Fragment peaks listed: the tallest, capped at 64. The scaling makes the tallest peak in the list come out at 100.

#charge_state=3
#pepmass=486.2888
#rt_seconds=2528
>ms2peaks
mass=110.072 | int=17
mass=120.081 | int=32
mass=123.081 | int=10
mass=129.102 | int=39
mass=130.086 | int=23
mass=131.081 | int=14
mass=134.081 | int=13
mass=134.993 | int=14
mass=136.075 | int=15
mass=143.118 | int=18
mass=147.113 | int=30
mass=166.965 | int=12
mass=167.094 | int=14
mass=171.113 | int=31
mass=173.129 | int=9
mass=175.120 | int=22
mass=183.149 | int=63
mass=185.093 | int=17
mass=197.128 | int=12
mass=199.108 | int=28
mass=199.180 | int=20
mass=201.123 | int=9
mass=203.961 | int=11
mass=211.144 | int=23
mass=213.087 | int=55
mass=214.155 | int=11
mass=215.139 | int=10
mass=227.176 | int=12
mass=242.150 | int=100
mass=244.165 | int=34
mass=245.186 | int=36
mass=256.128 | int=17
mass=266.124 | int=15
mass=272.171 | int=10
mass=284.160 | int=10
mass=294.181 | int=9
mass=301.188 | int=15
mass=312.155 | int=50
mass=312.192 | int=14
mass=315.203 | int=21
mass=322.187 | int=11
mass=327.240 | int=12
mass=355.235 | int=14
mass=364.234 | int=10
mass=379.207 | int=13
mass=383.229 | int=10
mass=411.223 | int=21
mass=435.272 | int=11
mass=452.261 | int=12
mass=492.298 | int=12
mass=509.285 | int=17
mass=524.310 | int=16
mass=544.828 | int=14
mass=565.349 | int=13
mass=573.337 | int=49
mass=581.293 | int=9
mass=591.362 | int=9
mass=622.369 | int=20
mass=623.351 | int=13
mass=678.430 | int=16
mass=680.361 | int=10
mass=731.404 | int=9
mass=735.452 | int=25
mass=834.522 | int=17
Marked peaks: y1 +K (147.11), y2 +P (244.17), y3 +A (315.20), y4 +H(+57.02) (509.29), y5 +I (622.37), y6 +I (735.45), y7 +V (834.52), y10++ +PDV (573.34), b2 +TP (199.11), b3 +L (312.19), y1-H2O (129.10), y1-NH3 (130.09), b3-H2O (294.18), a2 (171.11), int PDV (312.16), int IH(+57.02)A (379.21), int PDVV (411.22), int PDVVI (524.31), immonium H (110.07)
Proposed sequence: TPLPDVVIIH(+57.02)APK [likely, 65%]; else TPLPD(+57.02)VVIIHAPK [long shot, 5%]
Too few site-determining ions to place the modification firmly.

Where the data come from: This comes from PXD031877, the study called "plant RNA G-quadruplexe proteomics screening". In terms of species, the sample is from Arabidopsis thaliana. Protease: trypsin. The instrument in this experiment was Q Exactive HF-X.